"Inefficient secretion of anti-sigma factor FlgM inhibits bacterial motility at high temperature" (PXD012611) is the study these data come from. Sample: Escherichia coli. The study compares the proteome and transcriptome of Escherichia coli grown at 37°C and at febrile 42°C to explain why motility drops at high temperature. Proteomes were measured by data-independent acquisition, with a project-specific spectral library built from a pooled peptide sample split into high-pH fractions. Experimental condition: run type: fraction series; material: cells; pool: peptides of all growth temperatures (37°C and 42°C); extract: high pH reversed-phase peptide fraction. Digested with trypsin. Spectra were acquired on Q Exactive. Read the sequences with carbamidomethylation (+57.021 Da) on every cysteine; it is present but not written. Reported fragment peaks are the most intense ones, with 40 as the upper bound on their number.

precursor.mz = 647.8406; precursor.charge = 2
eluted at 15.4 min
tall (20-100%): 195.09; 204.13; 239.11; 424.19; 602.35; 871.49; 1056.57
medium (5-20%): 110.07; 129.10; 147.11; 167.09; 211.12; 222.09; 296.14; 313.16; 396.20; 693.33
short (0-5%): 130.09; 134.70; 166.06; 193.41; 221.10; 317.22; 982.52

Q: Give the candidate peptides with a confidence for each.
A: THGQPATPSTIGK [almost certain]

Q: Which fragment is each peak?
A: 110.07 [imm. H] | 129.10 [y1-H2O] | 130.09 [y1-NH3] | 147.11 [y1] | 167.09 [internal HG-CO] | 195.09 [internal HG] | 204.13 [y2] | 211.12 [a2] | 221.10 [b2-H2O] | 239.11 [b2] | 296.14 [b3] | 317.22 [y3] | 396.20 [a4] | 424.19 [b4] | 602.35 [y6] | 693.33 [b7] | 871.49 [y9] | 982.52 [y10-NH3] | 1056.57 [y11]

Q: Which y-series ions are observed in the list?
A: y1, y2, y3, y6, y9 and y11.